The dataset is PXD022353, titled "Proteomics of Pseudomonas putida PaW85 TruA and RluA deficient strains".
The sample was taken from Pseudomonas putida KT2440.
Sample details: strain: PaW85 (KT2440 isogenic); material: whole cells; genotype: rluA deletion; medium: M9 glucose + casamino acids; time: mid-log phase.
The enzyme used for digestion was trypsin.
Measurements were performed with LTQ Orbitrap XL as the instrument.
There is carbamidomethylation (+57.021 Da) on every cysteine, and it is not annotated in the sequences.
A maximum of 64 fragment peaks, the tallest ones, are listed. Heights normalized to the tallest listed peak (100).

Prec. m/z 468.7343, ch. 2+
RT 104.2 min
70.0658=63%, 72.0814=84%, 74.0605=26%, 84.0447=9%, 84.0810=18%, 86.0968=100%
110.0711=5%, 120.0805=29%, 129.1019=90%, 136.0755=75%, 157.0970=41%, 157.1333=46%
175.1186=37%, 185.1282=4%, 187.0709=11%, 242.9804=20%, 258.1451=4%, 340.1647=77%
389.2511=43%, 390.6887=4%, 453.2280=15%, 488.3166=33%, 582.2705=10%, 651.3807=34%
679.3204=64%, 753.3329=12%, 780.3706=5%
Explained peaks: 175.1186 y1, 453.2280 y3, 582.2705 y4, 679.3204 y5, 340.1647 y5 2+, 780.3706 y6, 390.6887 y6 2+, 157.0970 b2, 258.1451 b3, 129.1019 a2, 70.0658 Imm-P, 72.0814 Imm-V, 74.0605 Imm-T, 84.0447 Imm-E-H2O, 120.0805 Imm-F
Best hit: GVTPEFMR
Posterior probability: 0.99
Formula: C41H65N11O12S
Monoisotopic mass: 935.4535 Da
Bond coverage: 5 of 7
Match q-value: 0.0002
Protein: Acyl-CoA thioesterase II (PP_2308, Q88KI2)
Residues: 136-143
Protein's organism: Pseudomonas putida